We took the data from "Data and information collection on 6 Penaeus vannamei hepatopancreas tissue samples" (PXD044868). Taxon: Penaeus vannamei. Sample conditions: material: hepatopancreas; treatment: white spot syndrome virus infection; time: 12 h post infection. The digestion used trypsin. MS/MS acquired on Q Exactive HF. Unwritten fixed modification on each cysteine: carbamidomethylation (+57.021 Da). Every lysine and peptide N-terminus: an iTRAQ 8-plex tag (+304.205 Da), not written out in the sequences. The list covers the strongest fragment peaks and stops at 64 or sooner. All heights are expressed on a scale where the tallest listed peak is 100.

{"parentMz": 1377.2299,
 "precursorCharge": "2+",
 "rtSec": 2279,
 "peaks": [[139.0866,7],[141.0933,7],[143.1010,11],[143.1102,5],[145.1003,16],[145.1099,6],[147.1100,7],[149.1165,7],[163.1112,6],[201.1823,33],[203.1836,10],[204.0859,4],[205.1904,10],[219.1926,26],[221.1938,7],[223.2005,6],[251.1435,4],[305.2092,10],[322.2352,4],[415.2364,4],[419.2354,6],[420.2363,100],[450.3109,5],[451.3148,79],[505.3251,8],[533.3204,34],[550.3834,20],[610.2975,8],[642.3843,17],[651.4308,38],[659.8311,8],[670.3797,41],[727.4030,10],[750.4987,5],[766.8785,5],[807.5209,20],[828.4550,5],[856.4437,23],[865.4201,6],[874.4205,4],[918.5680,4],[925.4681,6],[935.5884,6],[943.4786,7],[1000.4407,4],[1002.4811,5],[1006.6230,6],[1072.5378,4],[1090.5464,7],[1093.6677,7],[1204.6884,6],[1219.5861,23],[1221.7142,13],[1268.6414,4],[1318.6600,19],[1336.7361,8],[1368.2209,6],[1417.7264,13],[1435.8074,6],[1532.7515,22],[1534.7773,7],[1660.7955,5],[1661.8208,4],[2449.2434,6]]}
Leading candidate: DIHGESFEVVDQSAQGVTVK
Match confidence: 99%
Mods: only the fixed ones | Monoisotopic mass: 2752.4493 Da | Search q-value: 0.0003 | Species: Penaeus vannamei | Precursor neutral mass: 2752.445 Da | Order not shown by the fragments: none
Marked peaks:
305.2092,cleaved tag
420.2363,b1
451.3148,y1
505.3251,a2
533.3204,b2
550.3834,y2
642.3843,a3
651.4308,y3
670.3797,b3
727.4030,b4
750.4987,y4
766.8785,b11^2
807.5209,y5
828.4550,a5
856.4437,b5
865.4201,b13-18^2
874.4205,b13^2
918.5680,y6-17
925.4681,b6-18
935.5884,y6
943.4786,b6
1002.4811,b16^2
1006.6230,y7
1072.5378,b7-18
1090.5464,b7
1093.6677,y8
1204.6884,y9-17
1219.5861,b8
1221.7142,y9
1318.6600,b9
1336.7361,y10
1368.2209,p-18^2
1417.7264,b10
1435.8074,y11
1532.7515,b11
1660.7955,b12